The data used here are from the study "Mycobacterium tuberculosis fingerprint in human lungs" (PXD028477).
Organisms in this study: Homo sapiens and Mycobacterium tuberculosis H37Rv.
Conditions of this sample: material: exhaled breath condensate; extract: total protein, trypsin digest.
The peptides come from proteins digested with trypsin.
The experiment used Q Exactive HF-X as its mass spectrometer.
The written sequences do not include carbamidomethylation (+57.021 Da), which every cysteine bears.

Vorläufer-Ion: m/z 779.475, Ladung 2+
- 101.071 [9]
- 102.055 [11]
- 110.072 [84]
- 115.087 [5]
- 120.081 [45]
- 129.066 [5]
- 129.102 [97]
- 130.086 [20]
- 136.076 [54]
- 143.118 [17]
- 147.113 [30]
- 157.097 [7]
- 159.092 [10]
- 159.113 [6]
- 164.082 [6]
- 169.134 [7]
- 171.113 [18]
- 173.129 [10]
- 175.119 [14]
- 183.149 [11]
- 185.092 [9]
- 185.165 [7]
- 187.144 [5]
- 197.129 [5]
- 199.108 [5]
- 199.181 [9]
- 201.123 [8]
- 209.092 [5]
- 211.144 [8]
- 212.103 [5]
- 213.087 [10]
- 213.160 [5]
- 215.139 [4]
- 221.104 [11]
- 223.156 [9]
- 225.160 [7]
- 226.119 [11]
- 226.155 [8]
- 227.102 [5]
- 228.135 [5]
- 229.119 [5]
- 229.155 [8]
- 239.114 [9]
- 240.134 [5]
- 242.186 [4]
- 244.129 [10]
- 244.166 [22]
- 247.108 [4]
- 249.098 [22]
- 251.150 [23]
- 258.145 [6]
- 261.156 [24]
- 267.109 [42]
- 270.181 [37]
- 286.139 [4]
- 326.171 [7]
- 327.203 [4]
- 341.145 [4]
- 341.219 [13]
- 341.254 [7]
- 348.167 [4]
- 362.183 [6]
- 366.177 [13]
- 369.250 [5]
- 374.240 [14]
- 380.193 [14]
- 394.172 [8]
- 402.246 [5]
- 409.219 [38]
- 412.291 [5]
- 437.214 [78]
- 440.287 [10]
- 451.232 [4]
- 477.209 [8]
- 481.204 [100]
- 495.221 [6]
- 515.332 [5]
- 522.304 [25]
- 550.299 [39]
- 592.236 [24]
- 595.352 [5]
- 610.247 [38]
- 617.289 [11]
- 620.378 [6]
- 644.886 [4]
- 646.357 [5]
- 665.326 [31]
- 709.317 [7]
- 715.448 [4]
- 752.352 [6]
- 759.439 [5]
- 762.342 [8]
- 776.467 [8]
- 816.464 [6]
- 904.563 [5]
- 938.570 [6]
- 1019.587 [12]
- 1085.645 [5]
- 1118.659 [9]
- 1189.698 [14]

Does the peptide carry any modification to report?
No, there is none to report.

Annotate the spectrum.
m/z 147.11: y1 +K
m/z 261.16: y2 +N
m/z 374.24: y3 +L
m/z 620.38: y5 +FV
m/z 776.47: y7 +GV
m/z 904.56: y8 +K
m/z 1019.59: y9 +D
m/z 1118.66: y10 +V
m/z 1189.70: y11 +A
m/z 595.35: y11 2+
m/z 644.89: y12 2+ +V
m/z 157.10: b2 +VG
m/z 270.18: b3 +L
m/z 369.25: b4 +V
m/z 440.29: b5 +A
m/z 938.57: b10
m/z 1085.65: b11 +F
m/z 130.09: y1-NH3
m/z 244.13: y2-NH3
m/z 759.44: y7-NH3
m/z 129.10: a2
m/z 242.19: a3
m/z 341.25: a4
m/z 412.29: a5
m/z 286.14: AVD internal
m/z 327.20: VLN internal
m/z 341.22: GLVA internal
m/z 120.08: Imm-F

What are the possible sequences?
VGLVAVDKGVFVLNK [99%]